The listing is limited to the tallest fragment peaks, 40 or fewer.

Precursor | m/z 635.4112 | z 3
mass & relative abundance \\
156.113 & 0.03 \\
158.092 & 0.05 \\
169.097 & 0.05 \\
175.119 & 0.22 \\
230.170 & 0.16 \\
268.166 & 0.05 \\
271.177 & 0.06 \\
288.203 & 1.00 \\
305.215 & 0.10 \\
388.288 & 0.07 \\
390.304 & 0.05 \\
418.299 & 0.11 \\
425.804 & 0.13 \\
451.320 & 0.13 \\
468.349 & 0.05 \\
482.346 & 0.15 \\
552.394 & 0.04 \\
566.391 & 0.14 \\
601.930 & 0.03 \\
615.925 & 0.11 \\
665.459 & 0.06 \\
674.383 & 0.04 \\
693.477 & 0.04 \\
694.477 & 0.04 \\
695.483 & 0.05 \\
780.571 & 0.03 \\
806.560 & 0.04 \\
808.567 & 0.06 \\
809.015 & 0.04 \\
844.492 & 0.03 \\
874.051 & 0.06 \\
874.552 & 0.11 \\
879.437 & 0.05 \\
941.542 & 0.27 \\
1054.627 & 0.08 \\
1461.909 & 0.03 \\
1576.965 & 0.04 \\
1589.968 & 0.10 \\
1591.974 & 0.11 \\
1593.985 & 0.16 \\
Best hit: (+304.21)-LK(+304.21)LPAVVTADLR
Reliability: near certain
Modifications: a TMTpro tag on the N-terminus and a TMTpro tag on K2
Chemical formula: C75[13C]14H156N18[15N]4O22
Bonds covered: 9 of 11
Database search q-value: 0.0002
From protein: Electron transfer flavoprotein subunit beta (ETFB, P38117)
Protein positions: 175-186
Observed mass: 1903.212 Da
Residues whose order the peaks leave open: T8-D10
Peaks accounted for: 158.092 y1-NH3, 169.097 int PA, 175.119 y1, 268.166 int PAV, 271.177 y2-NH3, 288.203 y2, 305.215 cleaved tag, 390.304 a1, 418.299 b1, 425.804 b2(2+), 482.346 b3(2+), 566.391 b5(2+), 615.925 b6(2+), 665.459 b7(2+), 674.383 y6, 809.015 b10(2+), 844.492 y8, 941.542 y9, 1054.627 y10

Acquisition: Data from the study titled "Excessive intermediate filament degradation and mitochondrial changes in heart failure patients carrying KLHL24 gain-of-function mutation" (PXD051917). Material from Homo sapiens was analysed. The protease used was trypsin. Spectra from Orbitrap Exploris 480, fragmentation method HCD.